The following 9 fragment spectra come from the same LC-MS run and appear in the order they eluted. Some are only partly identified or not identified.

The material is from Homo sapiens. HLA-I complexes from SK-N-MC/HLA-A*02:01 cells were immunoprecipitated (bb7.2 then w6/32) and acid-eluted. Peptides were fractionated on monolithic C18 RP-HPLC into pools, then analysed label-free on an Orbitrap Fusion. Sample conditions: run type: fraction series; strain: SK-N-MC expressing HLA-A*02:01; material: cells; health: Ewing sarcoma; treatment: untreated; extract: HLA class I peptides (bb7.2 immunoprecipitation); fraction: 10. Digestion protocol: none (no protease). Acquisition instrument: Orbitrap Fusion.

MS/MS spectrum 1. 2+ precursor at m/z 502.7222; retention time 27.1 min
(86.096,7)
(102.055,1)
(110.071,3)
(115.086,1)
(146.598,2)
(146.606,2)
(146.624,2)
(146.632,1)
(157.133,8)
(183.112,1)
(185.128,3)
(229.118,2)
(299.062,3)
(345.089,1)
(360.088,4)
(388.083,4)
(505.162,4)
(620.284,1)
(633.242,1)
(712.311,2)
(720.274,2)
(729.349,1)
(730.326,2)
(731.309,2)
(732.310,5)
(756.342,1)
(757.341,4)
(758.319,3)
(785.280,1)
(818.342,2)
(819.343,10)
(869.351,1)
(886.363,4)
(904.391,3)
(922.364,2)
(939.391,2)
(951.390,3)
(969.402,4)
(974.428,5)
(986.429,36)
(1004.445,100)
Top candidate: not identified

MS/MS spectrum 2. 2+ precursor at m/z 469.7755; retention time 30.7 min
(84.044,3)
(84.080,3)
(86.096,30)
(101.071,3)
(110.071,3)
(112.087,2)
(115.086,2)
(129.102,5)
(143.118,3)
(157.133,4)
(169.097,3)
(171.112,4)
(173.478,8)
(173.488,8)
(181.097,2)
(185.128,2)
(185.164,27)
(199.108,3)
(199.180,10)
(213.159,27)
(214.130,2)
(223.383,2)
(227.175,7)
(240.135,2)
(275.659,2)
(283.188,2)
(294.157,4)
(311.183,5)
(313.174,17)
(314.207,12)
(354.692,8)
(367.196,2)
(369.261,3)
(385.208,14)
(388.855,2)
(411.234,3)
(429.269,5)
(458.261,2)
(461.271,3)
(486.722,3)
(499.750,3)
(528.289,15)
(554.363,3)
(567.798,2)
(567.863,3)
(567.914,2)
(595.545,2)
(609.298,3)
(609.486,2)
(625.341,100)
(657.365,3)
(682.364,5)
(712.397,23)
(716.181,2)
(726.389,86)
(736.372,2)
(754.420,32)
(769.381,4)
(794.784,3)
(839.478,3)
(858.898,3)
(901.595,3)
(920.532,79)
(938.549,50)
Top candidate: unknown

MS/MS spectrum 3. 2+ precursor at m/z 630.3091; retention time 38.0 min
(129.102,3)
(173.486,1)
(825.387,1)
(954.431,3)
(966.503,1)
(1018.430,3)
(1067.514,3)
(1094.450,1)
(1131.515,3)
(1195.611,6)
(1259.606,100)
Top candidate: KLEERFYQM[+15.9949]
P(correct): 0.90
Lower-ranked matches: none
Fragment matches:
ion	m/z
y6-CH4SO	825.387
y7-CH4SO	954.431
b7	966.503
y7	1018.430
y8-CH4SO	1067.514
y8	1131.515
precursor	1259.606

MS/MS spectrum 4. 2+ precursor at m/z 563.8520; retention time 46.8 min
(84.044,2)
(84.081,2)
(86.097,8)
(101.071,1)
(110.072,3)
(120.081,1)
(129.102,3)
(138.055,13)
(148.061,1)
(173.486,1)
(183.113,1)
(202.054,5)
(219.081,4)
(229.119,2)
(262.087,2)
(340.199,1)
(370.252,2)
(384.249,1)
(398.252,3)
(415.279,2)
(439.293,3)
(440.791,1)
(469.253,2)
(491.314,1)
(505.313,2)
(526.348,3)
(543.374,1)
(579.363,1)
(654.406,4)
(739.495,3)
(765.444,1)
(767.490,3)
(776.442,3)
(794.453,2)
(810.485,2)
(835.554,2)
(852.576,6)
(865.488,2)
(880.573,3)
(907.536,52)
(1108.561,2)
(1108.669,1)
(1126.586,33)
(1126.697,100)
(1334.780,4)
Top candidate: KLRQQLIEV
P(correct): 0.50
Lower-ranked matches: RLQKQILEV [0.20]; KRLQQLIEV [0.10]
Fragment matches (first sequence):
ion	m/z
immonium E-H2O	84.044
immonium K-NH3	84.081
immonium L/I	86.097
immonium Q	101.071
y2-H2O	229.119
b6^2	384.249
b7^2	440.791
b8^2	505.313
b4	526.348
b5	654.406
a6	739.495
b6	767.490
a7	852.576
b7	880.573
precursor	1126.697

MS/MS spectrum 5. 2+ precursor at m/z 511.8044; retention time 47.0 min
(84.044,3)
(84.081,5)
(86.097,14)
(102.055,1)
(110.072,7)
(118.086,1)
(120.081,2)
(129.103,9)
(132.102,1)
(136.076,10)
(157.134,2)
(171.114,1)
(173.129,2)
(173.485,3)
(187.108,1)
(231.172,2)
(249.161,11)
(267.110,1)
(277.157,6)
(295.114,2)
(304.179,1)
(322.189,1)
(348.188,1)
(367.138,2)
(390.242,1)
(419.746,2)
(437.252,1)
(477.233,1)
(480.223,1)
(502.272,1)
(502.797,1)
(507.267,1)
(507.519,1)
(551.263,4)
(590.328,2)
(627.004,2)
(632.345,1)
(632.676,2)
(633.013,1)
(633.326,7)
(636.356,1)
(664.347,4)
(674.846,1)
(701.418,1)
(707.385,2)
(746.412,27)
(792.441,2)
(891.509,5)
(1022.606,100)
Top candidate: ALHNDLKVL
P(correct): 0.95
Lower-ranked matches: none
Fragment matches:
ion	m/z
immonium K-NH3	84.081
immonium L/I	86.097
immonium H	110.072
y1	132.102
a2	157.134
y2	231.172
b3-H2O	304.179
b3	322.189
y7^2	419.746
b8-H2O^2	437.252
precursor-H2O^2	502.797
b5	551.263
b6	664.347
y6	701.418
b7	792.441
b8	891.509
precursor	1022.606

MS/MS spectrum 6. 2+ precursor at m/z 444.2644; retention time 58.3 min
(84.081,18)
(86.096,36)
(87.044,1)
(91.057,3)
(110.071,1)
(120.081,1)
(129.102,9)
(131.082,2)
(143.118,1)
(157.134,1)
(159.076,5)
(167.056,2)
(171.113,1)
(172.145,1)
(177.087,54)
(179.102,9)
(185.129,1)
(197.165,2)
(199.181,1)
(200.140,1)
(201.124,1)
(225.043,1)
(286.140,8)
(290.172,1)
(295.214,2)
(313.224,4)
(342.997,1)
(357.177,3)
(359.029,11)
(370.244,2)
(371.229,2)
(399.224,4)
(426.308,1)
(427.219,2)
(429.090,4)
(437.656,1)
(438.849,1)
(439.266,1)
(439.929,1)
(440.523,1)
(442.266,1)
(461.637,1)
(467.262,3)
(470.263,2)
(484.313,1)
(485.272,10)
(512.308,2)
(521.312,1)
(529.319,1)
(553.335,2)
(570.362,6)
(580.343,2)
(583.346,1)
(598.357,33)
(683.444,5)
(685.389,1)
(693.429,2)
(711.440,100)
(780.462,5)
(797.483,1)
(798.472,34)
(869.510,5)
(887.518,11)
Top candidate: KALGDLISA
P(correct): 0.95
Lower-ranked matches: none
Fragment matches:
ion	m/z
immonium K-NH3	84.081
immonium L/I	86.096
int(LG-CO)	143.118
int(AL-CO)	157.134
y2-H2O	159.076
int(LG)	171.113
a2	172.145
y2	177.087
int(AL)	185.129
b2	200.140
int(IS)	201.124
int(LGD)	286.140
y3	290.172
b3-H2O	295.214
b3	313.224
int(ALGD)	357.177
b4	370.244
int(LGDL)	399.224
b5-H2O	467.262
b5	485.272
a6	570.362
b6-H2O	580.343
b6	598.357
a7	683.444
b7-H2O	693.429
b7	711.440
b8-H2O	780.462
b8	798.472
precursor	887.518

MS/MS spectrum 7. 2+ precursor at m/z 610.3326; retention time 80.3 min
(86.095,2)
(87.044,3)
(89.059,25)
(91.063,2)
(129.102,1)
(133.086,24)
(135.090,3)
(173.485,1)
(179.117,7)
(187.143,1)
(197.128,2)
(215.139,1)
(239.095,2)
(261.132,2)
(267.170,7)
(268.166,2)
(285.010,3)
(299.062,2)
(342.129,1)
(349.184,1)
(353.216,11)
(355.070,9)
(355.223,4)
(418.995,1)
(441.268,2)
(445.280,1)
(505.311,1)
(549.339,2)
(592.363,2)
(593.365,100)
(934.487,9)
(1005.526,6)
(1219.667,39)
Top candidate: LTAPEDVFSKL
P(correct): 0.80
Lower-ranked matches: none
Fragment matches:
ion	m/z
immonium L/I	86.095
a2	187.143
b2-H2O	197.128
b2	215.139
b3-H2O	268.166
int(PED)	342.129
y5	593.365
y8	934.487
y9	1005.526

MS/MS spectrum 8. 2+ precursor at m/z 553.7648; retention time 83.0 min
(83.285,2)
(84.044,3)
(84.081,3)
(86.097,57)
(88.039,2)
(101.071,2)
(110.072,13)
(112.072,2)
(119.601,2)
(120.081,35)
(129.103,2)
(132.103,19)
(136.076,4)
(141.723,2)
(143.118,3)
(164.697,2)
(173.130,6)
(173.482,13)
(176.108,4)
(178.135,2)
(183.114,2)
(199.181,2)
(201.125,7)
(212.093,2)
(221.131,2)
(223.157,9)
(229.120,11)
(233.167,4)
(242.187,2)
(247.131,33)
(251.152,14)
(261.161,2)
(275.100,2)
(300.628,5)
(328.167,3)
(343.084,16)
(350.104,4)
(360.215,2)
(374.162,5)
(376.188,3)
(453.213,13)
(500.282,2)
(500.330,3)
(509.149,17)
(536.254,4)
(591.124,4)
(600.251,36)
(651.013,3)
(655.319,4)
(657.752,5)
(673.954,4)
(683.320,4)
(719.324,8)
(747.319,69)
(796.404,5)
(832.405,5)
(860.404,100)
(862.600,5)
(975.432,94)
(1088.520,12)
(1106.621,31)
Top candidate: HLSDM[+15.9949]FLDL
P(correct): 0.95
Lower-ranked matches: none
Fragment matches:
ion	m/z
immonium L/I	86.097
immonium D	88.039
immonium H	110.072
immonium F	120.081
y1	132.103
int(LS-CO)	173.130
int(LS-H2O)	183.114
int(LS)	201.125
a2	223.157
y2-H2O	229.120
int(FL-CO)	233.167
y2	247.131
b2	251.152
int(FL)	261.161
b5^2	300.628
int(SDM[+15.9949])	350.104
y3	360.215
b6^2	374.162
int(FLD)	376.188
b4	453.213
b5-CH4SO	536.254
b5	600.251
b6-CH4SO	683.320
a6	719.324
b6	747.319
b7-CH4SO	796.404
a7	832.405
b7	860.404
b8	975.432

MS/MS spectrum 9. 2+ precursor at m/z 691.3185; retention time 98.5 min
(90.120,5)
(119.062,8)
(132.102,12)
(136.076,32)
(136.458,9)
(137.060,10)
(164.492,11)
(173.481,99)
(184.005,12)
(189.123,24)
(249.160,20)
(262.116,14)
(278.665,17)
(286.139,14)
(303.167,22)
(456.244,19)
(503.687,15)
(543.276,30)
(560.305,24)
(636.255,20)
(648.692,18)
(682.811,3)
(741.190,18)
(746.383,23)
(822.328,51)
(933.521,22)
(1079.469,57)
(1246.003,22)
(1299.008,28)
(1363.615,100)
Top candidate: YIDDEWSGLNGL
P(correct): 0.90
Lower-ranked matches: none
Fragment matches:
ion	m/z
y1	132.102
immonium Y	136.076
y2	189.123
a2	249.160
y3-NH3	286.139
y3	303.167
y5-NH3	456.244
y6-NH3	543.276
y6	560.305
b5	636.255
precursor-NH3^2	682.811
y7	746.383
b6	822.328
b9	1079.469